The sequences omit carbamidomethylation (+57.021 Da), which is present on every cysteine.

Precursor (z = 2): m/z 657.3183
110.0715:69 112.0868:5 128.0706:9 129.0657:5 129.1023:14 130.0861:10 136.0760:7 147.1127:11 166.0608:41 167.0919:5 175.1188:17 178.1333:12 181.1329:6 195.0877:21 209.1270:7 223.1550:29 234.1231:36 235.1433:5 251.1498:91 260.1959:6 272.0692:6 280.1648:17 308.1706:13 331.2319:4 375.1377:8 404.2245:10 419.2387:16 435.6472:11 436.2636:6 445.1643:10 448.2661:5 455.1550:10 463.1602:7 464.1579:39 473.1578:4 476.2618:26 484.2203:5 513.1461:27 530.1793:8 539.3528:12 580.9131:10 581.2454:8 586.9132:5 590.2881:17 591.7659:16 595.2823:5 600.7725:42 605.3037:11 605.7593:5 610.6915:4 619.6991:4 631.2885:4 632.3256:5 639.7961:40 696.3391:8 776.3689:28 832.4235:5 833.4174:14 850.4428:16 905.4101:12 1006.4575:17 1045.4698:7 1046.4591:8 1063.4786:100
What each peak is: immonium H (110.0715), immonium R-NH3 (112.0868), int HG-CO (167.0919), y1+ (175.1188), int HG (195.0877), a2+ (223.1550), b2+ (251.1498), b3+ (308.1706), y3+ (404.2245), y5+ (590.2881), y10-H2O++ (591.7659), y10++ (600.7725), y6+ (776.3689), y7+ (905.4101), y8+ (1006.4575), y9-H2O+ (1045.4698), y9-NH3+ (1046.4591), y9+ (1063.4786)
Sequence: LHGTEWGETQR [99%]
PTMs: none
Formula: C56H84N18O19
Theoretical neutral mass: 1312.6160 Da
Intensity explained: 49%
Backbone bonds with an ion: 8 of 10
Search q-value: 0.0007
Stretches of unproven order: G7-E8, T9-Q10

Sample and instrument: Digestion: trypsin. MS instrument: Q Exactive HF | fragmentation: HCD.